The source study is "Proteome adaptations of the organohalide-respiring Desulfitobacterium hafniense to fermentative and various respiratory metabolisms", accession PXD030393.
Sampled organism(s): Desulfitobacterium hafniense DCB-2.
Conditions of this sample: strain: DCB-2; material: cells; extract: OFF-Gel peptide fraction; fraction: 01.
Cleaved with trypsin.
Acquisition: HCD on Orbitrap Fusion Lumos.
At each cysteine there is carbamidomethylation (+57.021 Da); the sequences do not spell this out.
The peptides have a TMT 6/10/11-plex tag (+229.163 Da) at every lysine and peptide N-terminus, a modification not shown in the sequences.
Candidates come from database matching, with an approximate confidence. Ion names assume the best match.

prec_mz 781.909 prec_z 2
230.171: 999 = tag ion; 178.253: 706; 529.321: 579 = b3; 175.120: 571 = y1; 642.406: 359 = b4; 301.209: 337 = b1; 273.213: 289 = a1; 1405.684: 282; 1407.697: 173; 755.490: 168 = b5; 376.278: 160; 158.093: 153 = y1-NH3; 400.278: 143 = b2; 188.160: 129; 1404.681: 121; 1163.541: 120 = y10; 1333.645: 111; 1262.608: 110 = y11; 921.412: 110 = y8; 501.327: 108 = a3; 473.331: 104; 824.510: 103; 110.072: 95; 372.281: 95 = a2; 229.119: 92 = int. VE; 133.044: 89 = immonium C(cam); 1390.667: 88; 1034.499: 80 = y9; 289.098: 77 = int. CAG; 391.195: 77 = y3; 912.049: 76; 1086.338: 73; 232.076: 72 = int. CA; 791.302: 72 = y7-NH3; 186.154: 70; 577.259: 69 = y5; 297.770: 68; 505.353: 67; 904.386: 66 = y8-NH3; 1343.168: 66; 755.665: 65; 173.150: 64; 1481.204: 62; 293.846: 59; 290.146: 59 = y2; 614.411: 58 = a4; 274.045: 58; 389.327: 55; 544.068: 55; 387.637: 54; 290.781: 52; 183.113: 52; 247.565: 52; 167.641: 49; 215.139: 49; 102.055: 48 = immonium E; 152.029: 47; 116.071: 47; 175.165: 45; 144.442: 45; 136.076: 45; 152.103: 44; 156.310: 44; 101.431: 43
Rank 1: AVEILCAGETDR, 0.99
Modified residues: only the fixed ones; Source protein: ATP-dependent 6-phosphofructokinase (pfkA, B8FYU5); Residues: 275-286; Protein's organism: Desulfitobacterium hafniense; Observed mass: 1561.803 Da; Residues the ladder does not order: C6-A7, G8-E9